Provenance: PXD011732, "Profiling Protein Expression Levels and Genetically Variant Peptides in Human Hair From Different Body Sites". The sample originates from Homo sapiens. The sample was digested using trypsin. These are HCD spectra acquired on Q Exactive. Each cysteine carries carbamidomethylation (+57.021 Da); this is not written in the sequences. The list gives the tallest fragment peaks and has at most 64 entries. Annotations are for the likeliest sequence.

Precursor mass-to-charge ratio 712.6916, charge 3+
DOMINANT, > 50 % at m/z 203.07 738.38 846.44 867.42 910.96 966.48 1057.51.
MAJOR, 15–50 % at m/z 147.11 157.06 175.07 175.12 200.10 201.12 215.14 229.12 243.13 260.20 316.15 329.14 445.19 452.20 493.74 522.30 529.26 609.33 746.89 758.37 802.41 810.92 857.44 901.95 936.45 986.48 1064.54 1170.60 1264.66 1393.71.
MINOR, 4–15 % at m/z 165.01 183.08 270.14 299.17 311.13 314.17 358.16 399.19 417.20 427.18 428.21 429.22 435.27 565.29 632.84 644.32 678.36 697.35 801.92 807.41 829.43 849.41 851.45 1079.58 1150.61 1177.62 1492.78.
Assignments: 175.12 is y1+, 435.27 is y3+, 522.30 is y4+, 609.33 is y5+, 738.38 is y6+, 867.42 is y7+, 966.48 is y8+, 1079.58 is y9+, 1150.61 is y10+, 746.89 is y13++, 644.32 is b6+, 758.37 is b7+, 857.44 is b8+, 429.22 is b8++, 986.48 is b9+, 493.74 is b9++, 1057.51 is b10+, 529.26 is b10++, 1170.60 is b11+, 849.41 is y7-H2O+, 314.17 is int(LEA), 316.15 is int(SDL), 358.16 is int(DLE), 428.21 is int(LEAN), 445.19 is int(SDLE)
Peptide: KSDLEANVEALVEESSFLR
Confidence in the match: 90%
Alternatives: none close
Mods: none
Formula: C92H150N24O34
Calculated monoisotopic mass: 2135.0746 Da
Error: -10.1 ppm
Intensity explained: 43%